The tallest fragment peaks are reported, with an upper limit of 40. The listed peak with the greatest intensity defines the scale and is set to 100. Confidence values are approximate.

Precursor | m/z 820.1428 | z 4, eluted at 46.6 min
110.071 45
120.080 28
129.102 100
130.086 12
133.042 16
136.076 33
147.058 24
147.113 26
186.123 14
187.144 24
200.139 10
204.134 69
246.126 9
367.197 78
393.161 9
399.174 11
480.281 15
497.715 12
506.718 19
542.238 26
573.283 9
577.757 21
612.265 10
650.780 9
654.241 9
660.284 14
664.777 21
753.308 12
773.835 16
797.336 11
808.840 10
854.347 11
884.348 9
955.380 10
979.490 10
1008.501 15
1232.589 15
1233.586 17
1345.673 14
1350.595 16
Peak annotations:
- 147.11: y(1)
- 204.13: y(2)
- 367.20: y(3)
- 480.28: y(4)
- 1008.50: y(9)
- 573.28: y(10)^2
- 1232.59: y(11)
- 1345.67: y(12)
- 200.14: b(2)
- 660.28: b(6)
- 797.34: b(7)
- 399.17: b(7)^2
- 506.72: b(9)^2
- 542.24: b(10)^2
- 577.76: b(11)^2
- 664.78: b(12)^2
- 773.84: b(14)^2
- 129.10: y(1)-H2O
- 130.09: y(1)-NH3
- 186.12: y(2)-H2O
- 497.72: b(9)-H2O^2
- 393.16: int AC(+71.04)F
- 110.07: immonium H
- 120.08: immonium F
- 133.04: immonium C(cam)
- 136.08: immonium Y
- 1233.59: y(11)+i
Match: KASEEDHTNAAC(+71.04)FAC(+57.02)ILLSHGEENVIYGK (probable, 90%)
Mods: propionamide on C12 and carbamidomethylation on C15; Calculated monoisotopic mass: 3276.5180 Da; Precursor error: +7.4 ppm; Matched intensity: 81%; Protein: Caspase-7 (CASP7, P55210); Taxon: Homo sapiens; Neutral mass: 3276.542 Da; Order not fixed by the main ion series: K1-A2, S3-D6, T8-N9, F13-A14, C15-L17, G21-V25

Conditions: Sample source (organism): Homo sapiens. Proteins were proteolysed with trypsin. Mass spectrometer: LTQ Orbitrap Velos. Fragmentation method: HCD.